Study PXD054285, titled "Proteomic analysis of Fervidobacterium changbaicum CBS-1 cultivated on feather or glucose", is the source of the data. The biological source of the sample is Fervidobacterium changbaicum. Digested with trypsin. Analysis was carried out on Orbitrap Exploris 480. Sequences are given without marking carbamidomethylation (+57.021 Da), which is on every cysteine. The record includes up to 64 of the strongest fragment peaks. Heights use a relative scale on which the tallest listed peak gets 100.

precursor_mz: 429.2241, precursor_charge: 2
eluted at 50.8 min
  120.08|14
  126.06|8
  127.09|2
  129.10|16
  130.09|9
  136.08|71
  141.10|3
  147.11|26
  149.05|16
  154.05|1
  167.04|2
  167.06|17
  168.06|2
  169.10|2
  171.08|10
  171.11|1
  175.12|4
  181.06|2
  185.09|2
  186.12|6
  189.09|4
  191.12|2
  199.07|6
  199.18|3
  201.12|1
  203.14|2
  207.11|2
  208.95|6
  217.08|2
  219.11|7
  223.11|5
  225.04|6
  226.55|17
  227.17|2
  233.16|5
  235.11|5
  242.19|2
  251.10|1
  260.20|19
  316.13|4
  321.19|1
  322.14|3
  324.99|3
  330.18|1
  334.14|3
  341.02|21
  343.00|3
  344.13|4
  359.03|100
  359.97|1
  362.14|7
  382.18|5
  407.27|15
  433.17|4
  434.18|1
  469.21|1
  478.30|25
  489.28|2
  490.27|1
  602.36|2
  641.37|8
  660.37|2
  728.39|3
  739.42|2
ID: ESYAFLK
Match confidence: 0.99
Modifications: none; Monoisotopic mass: 856.4331 Da; Backbone bonds with an ion: 6 of 6; Protein match: Diguanylate cyclase (CBS1_02115, A0ABX5QQ98); Residues whose order the peaks leave open: none
Peaks accounted for: 147.11 -> y1, 260.20 -> y2, 407.27 -> y3, 478.30 -> y4, 641.37 -> y5, 321.19 -> y5^2, 728.39 -> y6, 217.08 -> b2, 129.10 -> y1-18, 130.09 -> y1-17, 242.19 -> y2-18, 199.07 -> b2-18, 362.14 -> b3-18, 433.17 -> b4-18, 189.09 -> a2, 191.12 -> int AF-28, 207.11 -> int YA-28, 219.11 -> int AF, 223.11 -> int SY-28, 235.11 -> int YA, 251.10 -> int SY, 322.14 -> int SYA, 382.18 -> int YAF, 469.21 -> int SYAF, 120.08 -> Imm-F, 136.08 -> Imm-Y